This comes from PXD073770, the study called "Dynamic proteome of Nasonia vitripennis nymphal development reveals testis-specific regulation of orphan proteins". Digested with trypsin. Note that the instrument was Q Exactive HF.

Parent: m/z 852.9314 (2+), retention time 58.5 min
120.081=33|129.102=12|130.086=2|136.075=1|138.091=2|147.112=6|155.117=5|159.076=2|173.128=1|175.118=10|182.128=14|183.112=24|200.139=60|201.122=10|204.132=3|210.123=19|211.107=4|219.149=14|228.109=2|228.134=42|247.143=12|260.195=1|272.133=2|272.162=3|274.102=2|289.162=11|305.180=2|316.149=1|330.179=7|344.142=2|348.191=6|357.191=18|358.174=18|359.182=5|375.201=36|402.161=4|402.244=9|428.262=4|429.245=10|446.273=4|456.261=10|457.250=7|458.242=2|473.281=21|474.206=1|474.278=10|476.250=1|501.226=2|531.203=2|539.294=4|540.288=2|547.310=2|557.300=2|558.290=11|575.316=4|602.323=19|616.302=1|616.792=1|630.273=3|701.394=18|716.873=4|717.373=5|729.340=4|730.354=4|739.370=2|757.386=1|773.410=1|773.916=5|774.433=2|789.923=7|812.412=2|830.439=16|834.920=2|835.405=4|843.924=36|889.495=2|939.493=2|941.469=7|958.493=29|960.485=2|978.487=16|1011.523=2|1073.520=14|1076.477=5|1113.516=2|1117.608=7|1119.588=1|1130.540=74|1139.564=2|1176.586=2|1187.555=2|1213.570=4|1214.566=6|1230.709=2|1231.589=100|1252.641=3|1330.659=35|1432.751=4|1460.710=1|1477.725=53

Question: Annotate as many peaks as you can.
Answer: 1231.589 [y11], 1130.540 [y10], 200.139 [a2], 1477.725 [y13], 228.134 [b2], 843.924 [parent-H2O^2+], 375.201 [b3], 1330.659 [y12], 120.081 [immonium F], 958.493 [y8], 183.112 [int VT-H2O], 473.281 [y4], 602.323 [y5], 210.123 [b2-H2O], 358.174 [b3-NH3], 701.394 [y6], 357.191 [b3-H2O], 830.439 [y7], 219.149 [int VF-CO], 1073.520 [y9], 247.143 [int VF], 289.162 [y2], 558.290 [b5-NH3], 201.122 [int VT], 175.118 [y1], 456.261 [b4-H2O], 402.244 [y3], 330.179 [int FVT-H2O], 941.469 [y8-NH3], 1214.566 [b11-H2O], 348.191 [int FVT], 1213.570 [y11-H2O], 211.107 [b2-NH3], 575.316 [b5], 402.161 [int TGDQ], 159.076 [int TG], 557.300 [b5-H2O], 1113.516 [y10-NH3], 739.370 [y13^2+], 272.133 [y2-NH3], 274.102 [int TGD], 1460.710 [y13-NH3], 173.128 [int VT-CO], 616.302 [y11^2+]

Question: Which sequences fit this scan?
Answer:
1. QVFVTGDQEVEALNR (prob. 0.99)

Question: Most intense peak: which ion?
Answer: m/z 1231.589 = y11; the last 11 residues (TGDQEVEALNR), charge 1+.

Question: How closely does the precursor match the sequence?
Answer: Compared with the calculated m/z (852.9312), the error amounts to +0.2 ppm.

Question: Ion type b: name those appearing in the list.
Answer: b2, b3 and b5.

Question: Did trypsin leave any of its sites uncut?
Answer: None were missed.